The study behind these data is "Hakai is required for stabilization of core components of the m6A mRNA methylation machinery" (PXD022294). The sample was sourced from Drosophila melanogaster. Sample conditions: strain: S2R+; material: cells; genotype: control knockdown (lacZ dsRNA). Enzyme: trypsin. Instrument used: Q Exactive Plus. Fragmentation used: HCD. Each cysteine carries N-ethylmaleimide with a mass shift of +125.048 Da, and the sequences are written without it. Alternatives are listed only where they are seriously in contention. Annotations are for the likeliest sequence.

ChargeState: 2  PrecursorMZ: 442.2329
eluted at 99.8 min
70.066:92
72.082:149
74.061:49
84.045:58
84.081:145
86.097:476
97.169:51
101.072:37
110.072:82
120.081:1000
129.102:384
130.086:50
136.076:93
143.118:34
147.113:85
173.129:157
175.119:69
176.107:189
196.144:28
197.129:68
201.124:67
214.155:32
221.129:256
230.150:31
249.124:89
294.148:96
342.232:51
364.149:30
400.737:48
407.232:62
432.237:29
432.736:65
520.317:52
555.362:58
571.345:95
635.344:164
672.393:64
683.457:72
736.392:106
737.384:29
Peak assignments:
147.11 y1 +K
294.15 y2 +M(ox)
407.23 y3 +L
520.32 y4 +L
635.34 y5 +D
736.39 y6 +T
249.12 b2 +FT
364.15 b3 +D
129.10 y1-H2O
130.09 y1-NH3
230.15 y2-CH4SO
571.35 y5-CH4SO
672.39 y6-CH4SO
221.13 a2
74.06 immonium T
84.08 immonium K-NH3
86.10 immonium L/I
120.08 immonium F
First choice: FTDLLM(ox)K (0.99)
Modified residues: oxidation on M6
Calculated mass: 882.4521 Da
Intensity explained: 67%
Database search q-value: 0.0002
Protein: Protein mini spindles (msps, Q9VEZ3)
Observed mass: 882.451 Da
Order taken from the database: none